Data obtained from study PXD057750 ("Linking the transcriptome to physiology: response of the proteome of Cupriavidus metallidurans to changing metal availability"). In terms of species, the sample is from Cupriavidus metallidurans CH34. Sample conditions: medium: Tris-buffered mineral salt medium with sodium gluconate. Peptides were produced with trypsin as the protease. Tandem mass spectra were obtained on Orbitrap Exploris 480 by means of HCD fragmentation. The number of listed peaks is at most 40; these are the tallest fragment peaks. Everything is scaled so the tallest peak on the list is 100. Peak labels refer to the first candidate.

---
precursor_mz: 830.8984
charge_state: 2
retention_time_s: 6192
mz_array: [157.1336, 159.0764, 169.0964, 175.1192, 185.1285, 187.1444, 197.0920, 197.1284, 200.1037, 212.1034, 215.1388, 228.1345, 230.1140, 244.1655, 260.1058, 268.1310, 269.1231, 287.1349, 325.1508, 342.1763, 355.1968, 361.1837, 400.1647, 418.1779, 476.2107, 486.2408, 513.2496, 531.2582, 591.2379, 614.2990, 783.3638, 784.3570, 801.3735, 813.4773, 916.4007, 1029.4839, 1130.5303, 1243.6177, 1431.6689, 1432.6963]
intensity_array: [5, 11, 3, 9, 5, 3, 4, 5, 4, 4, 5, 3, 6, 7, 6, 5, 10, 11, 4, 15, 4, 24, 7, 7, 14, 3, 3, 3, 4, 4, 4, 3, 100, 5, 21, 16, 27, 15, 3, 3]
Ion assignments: y1 +R 175.1192; y3 +GE 361.1837; y4 +D 476.2107; y5 +D 591.2379; y7 +PL 801.3735; y8 +D 916.4007; y9 +L 1029.4839; y10 +T 1130.5303; y11 +L 1243.6177; y13 +GM 1431.6689; b2 +SA 159.0764; b3 +A 230.1140; b4 +G 287.1349; b5 +M 418.1779; b6 +L 531.2582; y7-18 783.3638; b3-18 212.1034; b4-18 269.1231; b5-18 400.1647; b6-18 513.2496; b7-18 614.2990; internal-LT-28 187.1444; internal-LT-18 197.1284; internal-AAG 200.1037; internal-LT 215.1388; internal-AGM 260.1058
ID: SAAGMLTLDPLDDGER
Reliability: 0.99
Alternative assignments: none found
Share of listed intensity explained: 82%
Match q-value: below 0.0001
Protein match: Short-chain alcohol dehydrogenase/3-hydroxy-2-methylbutyryl-CoA dehydrogenase (Rmet_5433, Q1LC34)
Taxon: Cupriavidus metallidurans
Measured neutral mass: 1659.782 Da